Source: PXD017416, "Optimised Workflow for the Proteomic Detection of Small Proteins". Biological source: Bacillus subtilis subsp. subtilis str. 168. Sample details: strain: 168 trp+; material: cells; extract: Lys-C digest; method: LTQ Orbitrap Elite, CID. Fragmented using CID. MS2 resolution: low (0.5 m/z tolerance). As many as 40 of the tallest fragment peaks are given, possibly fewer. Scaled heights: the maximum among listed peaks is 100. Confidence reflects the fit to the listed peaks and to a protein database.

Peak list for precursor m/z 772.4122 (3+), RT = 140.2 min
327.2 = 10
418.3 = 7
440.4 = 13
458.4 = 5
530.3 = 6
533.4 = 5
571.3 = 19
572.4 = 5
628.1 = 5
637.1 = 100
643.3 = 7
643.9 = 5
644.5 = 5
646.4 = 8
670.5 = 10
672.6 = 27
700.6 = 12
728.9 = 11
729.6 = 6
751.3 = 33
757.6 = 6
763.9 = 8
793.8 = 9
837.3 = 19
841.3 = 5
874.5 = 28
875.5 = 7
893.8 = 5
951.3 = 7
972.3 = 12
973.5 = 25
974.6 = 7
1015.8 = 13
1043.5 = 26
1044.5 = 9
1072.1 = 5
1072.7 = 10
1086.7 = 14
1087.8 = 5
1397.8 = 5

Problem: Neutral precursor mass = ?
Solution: 2314.215 Da, the result of (m/z minus 1.00728) times 3.

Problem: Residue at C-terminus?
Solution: Lysine (K)

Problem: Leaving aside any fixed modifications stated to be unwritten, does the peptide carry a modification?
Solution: Yes - carbamylation on the N-terminus.

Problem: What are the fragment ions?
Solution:
637.1	y12²⁺
672.6	y13²⁺
728.9	y14²⁺
793.8	y15²⁺
951.3	y18²⁺
1015.8	y19²⁺
1072.1	y20²⁺
530.3	b4
972.3	b8
1043.5	b9
841.3	b7-H2O
837.3	y16²⁺ or b15²⁺
1044.5	b9 M+1

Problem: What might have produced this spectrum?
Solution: [Carbamyl]-EIEDISELAPLHNPANIVGIK
Match confidence: 0.90

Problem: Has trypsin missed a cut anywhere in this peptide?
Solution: None were missed.

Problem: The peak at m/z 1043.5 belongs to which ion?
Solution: Peak at m/z 1043.5, assigned b9: the first 9 residues (EIEDISELA), charge 1+.

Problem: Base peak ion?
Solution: m/z 637.1 corresponds to y12²⁺, i.e. the last 12 residues (PLHNPANIVGIK), charge 2+.